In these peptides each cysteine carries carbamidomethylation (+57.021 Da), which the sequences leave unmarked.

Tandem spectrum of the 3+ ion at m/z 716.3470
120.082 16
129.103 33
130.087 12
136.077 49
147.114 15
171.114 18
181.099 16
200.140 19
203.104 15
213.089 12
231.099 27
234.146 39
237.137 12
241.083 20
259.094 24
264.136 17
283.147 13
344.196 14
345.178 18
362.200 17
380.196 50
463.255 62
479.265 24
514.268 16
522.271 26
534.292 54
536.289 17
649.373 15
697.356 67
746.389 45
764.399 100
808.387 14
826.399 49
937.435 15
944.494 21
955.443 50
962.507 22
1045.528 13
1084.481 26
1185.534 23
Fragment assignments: y1 (147.11) | y2 (234.15) | y4 (463.26) | y5 (534.29) | y6 (697.36) | y7 (826.40) | y8 (955.44) | y9 (1084.48) | y10 (1185.53) | b3 (380.20) | b4 (479.27) | b5 (536.29) | b6 (649.37) | b7 (764.40) | b9 (962.51) | y1-H2O (129.10) | y1-NH3 (130.09) | y3-H2O (344.20) | y3-NH3 (345.18) | y7-H2O (808.39) | y8-H2O (937.44) | b7-H2O (746.39) | b9-H2O (944.49) | int(GL) (171.11) | int(TT) (203.10) | int(DP) (213.09) | int(TE) (231.10) | int(HV) (237.14) | int(EE-H2O) (241.08) | int(EE) (259.09) | imm Y (136.08)
Best match: ELHVGLDPTTEEEYATQSK, confident, 99%
Calculated mass: 2146.0066 Da
Precursor mass error: +5.8 ppm
Explained intensity: 86%
Residues the ladder does not order: E1-H3, P8-T9, T16-Q17

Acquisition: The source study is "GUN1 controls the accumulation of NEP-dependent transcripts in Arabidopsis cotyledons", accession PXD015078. In terms of species, the sample is from Arabidopsis thaliana. Experimental condition: strain: Col-0; genotype: wild type; material: seedlings (cotyledons); treatment: lincomycin; time: 6 days after sowing; extract: soluble protein fraction. Digestion: trypsin. MS used: Q Exactive.